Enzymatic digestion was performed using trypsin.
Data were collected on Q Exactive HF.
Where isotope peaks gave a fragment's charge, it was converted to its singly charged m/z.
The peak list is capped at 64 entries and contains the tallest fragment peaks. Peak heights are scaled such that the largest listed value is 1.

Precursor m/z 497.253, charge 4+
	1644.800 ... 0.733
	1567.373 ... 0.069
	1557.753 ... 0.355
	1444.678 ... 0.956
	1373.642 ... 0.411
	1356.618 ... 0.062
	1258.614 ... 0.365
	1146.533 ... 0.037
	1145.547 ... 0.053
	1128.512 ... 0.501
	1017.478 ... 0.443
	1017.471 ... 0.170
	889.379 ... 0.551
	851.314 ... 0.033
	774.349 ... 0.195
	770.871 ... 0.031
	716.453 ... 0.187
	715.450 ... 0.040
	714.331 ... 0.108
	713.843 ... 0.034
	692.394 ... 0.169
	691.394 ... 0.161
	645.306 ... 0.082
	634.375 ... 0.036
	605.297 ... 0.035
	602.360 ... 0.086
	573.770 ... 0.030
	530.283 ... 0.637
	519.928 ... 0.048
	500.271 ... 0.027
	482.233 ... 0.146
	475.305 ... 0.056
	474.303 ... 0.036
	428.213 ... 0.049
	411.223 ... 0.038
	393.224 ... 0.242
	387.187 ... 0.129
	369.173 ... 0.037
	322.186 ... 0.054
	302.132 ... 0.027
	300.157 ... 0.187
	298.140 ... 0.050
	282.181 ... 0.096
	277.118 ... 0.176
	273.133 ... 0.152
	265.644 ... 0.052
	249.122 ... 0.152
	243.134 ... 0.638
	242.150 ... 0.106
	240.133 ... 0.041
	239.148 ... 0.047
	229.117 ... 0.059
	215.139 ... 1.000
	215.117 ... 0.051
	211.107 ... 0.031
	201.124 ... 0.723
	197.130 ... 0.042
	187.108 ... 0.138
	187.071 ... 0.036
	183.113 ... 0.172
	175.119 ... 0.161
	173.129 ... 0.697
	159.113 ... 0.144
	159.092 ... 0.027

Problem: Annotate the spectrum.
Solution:
a_2: 215.139
y_12: 1444.678
y_14: 1644.800
int(SL): 201.124
int(SL-CO): 173.129
b_2: 243.134
y_4: 530.283
y_7: 889.379
y_9-NH3: 1128.512
y_8: 1017.478
y_11: 1373.642
y_10: 1258.614
y_13: 1557.753
y_3: 393.224
y_6: 774.349
int(LAD): 300.157
int(SL-H2O): 183.113
y_1: 175.119
y_12 3+: 482.233
int(VS-CO): 159.113
int(VS): 187.108
int(SLAD): 387.187
y_12-NH3 2+: 714.331
int(LQ): 242.150
y_5: 645.306
y_11-NH3: 1356.618
int(EV): 229.117
y_2: 322.186
y_9: 1145.547
y_4 2+: 265.644
int(ADLQ): 428.213
y_13 3+: 519.928
b_4-H2O: 411.223
int(AD): 187.071
y_12-H2O 2+: 713.843
int(EV-H2O): 211.107
y_13-NH3 2+: 770.871

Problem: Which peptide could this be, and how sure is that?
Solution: {"LEVSLADLQKDEDHAFR": 0.99}

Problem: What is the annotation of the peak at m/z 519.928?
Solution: The peak at m/z 519.928 is the ion y_13 3+, which here means the last 13 residues (LADLQKDEDHAFR), charge 3+.

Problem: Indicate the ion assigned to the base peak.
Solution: The annotation at m/z 215.139 is a_2, which stands for the first 2 residues (LE), charge 1+, minus CO.

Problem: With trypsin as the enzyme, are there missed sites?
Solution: n = 1; after K10.

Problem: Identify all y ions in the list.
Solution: y1, y2, y3, y4, y5, y6, y7, y8, y9, y10, y11, y12, y13 and y14.